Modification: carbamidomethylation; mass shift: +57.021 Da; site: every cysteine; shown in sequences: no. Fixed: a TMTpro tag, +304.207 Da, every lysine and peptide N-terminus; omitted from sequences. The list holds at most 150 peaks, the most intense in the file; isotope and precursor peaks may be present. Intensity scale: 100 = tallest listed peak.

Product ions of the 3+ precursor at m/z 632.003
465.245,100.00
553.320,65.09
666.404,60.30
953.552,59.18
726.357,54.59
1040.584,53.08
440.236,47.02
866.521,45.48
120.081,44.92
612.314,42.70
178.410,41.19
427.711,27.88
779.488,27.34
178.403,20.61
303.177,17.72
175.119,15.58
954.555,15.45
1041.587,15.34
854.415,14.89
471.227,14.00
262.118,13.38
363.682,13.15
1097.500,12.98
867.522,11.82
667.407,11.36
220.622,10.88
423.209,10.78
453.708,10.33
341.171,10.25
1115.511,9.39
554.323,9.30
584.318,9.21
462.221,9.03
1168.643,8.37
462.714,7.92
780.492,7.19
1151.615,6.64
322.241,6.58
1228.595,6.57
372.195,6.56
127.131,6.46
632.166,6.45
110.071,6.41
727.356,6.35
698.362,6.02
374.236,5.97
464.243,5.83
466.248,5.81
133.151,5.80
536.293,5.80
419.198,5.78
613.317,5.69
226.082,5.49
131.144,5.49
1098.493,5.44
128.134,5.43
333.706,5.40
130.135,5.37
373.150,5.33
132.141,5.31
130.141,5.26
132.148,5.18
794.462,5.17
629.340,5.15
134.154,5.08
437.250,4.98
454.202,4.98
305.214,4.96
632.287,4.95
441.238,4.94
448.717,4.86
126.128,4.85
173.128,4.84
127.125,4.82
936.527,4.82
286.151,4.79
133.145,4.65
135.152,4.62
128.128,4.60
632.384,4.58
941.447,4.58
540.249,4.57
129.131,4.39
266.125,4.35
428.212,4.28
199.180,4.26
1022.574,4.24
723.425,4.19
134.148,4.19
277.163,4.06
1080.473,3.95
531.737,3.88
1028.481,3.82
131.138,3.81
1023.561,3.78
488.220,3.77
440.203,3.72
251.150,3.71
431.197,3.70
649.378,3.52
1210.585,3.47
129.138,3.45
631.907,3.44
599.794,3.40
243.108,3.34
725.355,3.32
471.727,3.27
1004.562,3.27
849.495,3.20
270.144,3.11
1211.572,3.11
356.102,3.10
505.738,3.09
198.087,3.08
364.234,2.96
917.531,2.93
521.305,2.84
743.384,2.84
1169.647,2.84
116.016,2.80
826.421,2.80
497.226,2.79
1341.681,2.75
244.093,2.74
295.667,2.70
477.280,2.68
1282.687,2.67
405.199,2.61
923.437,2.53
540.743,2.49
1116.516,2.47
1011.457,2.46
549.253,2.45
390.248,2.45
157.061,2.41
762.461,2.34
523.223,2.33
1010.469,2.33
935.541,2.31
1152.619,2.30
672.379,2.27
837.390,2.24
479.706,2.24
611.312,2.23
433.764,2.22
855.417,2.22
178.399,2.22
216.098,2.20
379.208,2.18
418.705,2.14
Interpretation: CFNQSSSLIIHQR, high
Modifications: only the fixed ones; Theoretical neutral mass: 1892.9852 Da; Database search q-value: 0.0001; Neutral mass: 1892.987 Da
Peak identities: 110.071 imm. H, 120.081 imm. F, 126.128 reporter, 127.125 reporter, 127.131 reporter, 128.128 reporter, 128.134 reporter, 129.131 reporter, 129.138 reporter, 130.135 reporter, 130.141 reporter, 131.138 reporter, 131.144 reporter, 132.141 reporter, 132.148 reporter, 133.145 reporter, 133.151 reporter, 134.148 reporter, 134.154 reporter, 135.152 reporter, 175.119 y1+, 198.087 internal QS-H2O, 216.098 internal QS, 220.622 y3++, 243.108 internal NQ, 251.150 internal IH, 262.118 internal FN, 266.125 internal HQ, 277.163 y4++, 286.151 y2-NH3+, 303.177 y2+, 305.214 whole tag, 333.706 y5++, 364.234 internal IIH, 379.208 internal IHQ, 390.248 y6++, 423.209 y3-NH3+, 433.764 y7++, 437.250 a1+, 440.236 y3+, 441.238 y3+ isotope, 465.245 b1+, 466.248 b1+ isotope, 477.280 y8++, 536.293 y4-NH3+, 553.320 y4+, 554.323 y4+ isotope, 584.318 a2+, 612.314 b2+, 613.317 b2+ isotope, 649.378 y5-NH3+, 666.404 y5+, 667.407 y5+ isotope, 698.362 a3+, 726.357 b3+, 727.356 b3+ isotope, 762.461 y6-NH3+, 779.488 y6+, 780.492 y6+ isotope, 826.421 a4+, 837.390 b4-NH3+, 849.495 y7-NH3+, 854.415 b4+, 855.417 b4+ isotope, 866.521 y7+, 867.522 y7+ isotope, 923.437 b5-H2O+, 935.541 y8-H2O+, 936.527 y8-NH3+, 941.447 b5+, 953.552 y8+, 954.555 y8+ isotope, 1010.469 b6-H2O+, 1011.457 b6-NH3+, 1022.574 y9-H2O+, 1023.561 y9-NH3+, 1028.481 b6+, 1040.584 y9+, 1041.587 y9+ isotope, 1097.500 b7-H2O+, 1115.511 b7+, 1116.516 b7+ isotope, 1151.615 y10-NH3+, 1152.619 y10-NH3+ isotope, 1168.643 y10+, 1169.647 y10+ isotope, 1210.585 b8-H2O+, 1211.572 b8-NH3+, 1228.595 b8+, 1282.687 y11+, 1341.681 b9+

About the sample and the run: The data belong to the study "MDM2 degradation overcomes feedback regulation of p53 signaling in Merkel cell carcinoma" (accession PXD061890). Source species: Homo sapiens. The digestion used trypsin. Mass spectrometer: Orbitrap Fusion Lumos. Fragmentation method: HCD.